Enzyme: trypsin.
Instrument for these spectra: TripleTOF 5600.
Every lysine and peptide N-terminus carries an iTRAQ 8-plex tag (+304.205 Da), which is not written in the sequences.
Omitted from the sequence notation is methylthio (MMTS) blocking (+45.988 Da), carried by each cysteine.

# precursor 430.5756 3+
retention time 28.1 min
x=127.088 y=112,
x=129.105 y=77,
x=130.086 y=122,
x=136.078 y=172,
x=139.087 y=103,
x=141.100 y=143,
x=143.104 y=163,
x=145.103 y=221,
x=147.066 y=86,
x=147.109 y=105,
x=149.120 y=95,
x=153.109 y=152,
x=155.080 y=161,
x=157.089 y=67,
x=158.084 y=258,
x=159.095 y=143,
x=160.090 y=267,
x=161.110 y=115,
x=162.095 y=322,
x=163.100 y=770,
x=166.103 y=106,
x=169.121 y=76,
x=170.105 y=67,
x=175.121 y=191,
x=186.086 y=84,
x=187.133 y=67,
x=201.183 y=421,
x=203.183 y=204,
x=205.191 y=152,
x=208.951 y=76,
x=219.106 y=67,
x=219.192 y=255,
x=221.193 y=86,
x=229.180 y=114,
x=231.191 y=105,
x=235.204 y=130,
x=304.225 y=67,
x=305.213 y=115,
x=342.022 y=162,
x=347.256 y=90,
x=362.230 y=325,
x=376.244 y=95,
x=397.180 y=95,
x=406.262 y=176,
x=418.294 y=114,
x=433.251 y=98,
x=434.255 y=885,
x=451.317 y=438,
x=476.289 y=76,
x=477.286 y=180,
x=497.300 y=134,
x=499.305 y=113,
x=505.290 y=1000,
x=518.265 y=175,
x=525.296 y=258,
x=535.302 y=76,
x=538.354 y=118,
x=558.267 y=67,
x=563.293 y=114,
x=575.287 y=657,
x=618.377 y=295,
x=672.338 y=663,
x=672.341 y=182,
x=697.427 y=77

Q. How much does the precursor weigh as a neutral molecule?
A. 1288.705 Da, found by subtracting 1.00728 from the m/z and multiplying the difference by 3.

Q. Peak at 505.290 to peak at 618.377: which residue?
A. The spacing of 113.087 matches leucine or isoleucine (L/I), whose residue mass is 113.084.

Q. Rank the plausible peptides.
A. EALPGSGQAR (secure, 99%)

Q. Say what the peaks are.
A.
  505.290 b2
  434.255 b1
  575.287 y6
  618.377 b3
  175.121 y1
  672.341 y7
  406.262 a1
  518.265 y5
  305.213 cleaved tag
  697.427 b4-18
  558.267 y6-17

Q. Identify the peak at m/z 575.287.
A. The peak at m/z 575.287 belongs to y6, i.e. the last 6 residues (GSGQAR), charge 1+.